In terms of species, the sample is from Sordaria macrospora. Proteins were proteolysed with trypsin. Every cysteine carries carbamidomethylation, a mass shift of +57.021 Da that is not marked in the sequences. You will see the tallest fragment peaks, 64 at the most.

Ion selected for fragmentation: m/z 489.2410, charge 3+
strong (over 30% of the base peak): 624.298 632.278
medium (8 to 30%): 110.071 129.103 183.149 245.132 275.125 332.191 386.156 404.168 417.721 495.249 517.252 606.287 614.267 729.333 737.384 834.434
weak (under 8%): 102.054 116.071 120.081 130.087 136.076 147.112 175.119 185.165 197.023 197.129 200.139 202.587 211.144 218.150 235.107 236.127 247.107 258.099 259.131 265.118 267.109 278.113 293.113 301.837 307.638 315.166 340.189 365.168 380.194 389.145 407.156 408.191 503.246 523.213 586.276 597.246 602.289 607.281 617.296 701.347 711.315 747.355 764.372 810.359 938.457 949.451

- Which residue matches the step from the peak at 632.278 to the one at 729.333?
  The match is proline (P): gap 97.055, residue mass 97.053.

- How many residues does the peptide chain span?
  12 residues.

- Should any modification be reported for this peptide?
  No.

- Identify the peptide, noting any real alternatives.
  1. HHEIDPLEYNAK | 99%

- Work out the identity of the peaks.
  * 632.278 = b5
* 624.298 = y5
* 275.125 = b2
* 737.384 = y6
* 834.434 = y7
* 386.156 = b3-18
* 404.168 = b3
* 606.287 = y5-18
* 614.267 = b5-18
* 417.721 = y7^2
* 183.149 = internal-PL-28
* 729.333 = b6
* 110.071 = immonium H
* 332.191 = y3
* 517.252 = b4
* 129.103 = y1-18
* 218.150 = y2
* 365.168 = b6^2
* 389.145 = internal-EYN-18
* 147.112 = y1
* 407.156 = internal-EYN
* 136.076 = immonium Y
* 102.054 = immonium E
* 340.189 = internal-PLE
* 315.166 = y3-17
* 211.144 = internal-PL
* 267.109 = internal-HE
* 307.638 = b5-18^2
* 293.113 = internal-EY
* 278.113 = internal-YN
* 130.087 = y1-17
* 711.315 = b6-18
* 617.296 = internal-PLEYN
* 259.131 = b4^2
* 200.139 = y2-18
* 202.587 = b3^2
* 503.246 = internal-PLEY
* 265.118 = internal-EY-28
* 380.194 = internal-HEI